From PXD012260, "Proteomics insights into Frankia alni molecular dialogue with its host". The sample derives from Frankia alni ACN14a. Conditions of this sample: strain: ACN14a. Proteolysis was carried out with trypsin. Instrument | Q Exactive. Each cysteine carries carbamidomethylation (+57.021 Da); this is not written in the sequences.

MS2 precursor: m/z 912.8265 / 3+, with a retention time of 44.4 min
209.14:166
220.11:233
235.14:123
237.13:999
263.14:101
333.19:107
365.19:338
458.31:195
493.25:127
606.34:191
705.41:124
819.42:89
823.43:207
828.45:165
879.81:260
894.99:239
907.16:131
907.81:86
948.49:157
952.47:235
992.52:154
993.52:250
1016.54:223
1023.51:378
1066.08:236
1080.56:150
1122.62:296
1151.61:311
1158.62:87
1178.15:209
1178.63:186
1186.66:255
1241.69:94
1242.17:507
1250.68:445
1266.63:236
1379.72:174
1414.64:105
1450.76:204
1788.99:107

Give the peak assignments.
y_4 = 458.31, y_7 = 823.43, y_8 = 952.47, y_9 = 1023.51, y_10 = 1151.61, y_11 = 1266.63, y_12 = 1379.72, y_13 = 1450.76, y_16 = 1788.99, y_16^2+ = 894.99, y_18^2+ = 1016.54, y_19^2+ = 1066.08, y_20^2+ = 1122.62, y_21^2+ = 1186.66, y_22^2+ = 1250.68, y_23^3+ = 879.81, b_2 = 237.13, b_3 = 365.19, b_4 = 493.25, b_5 = 606.34, b_6 = 705.41, b_8 = 948.49, b_10 = 1158.62, y_21-NH3^2+ = 1178.15, y_22-NH3^2+ = 1242.17, b_18-NH3^2+ = 992.52, a_2 = 209.14, precursor-NH3^3+ = 907.16

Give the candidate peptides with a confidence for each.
{"VHQQLVNEPLKALDKAESYDIVAR": "99%"}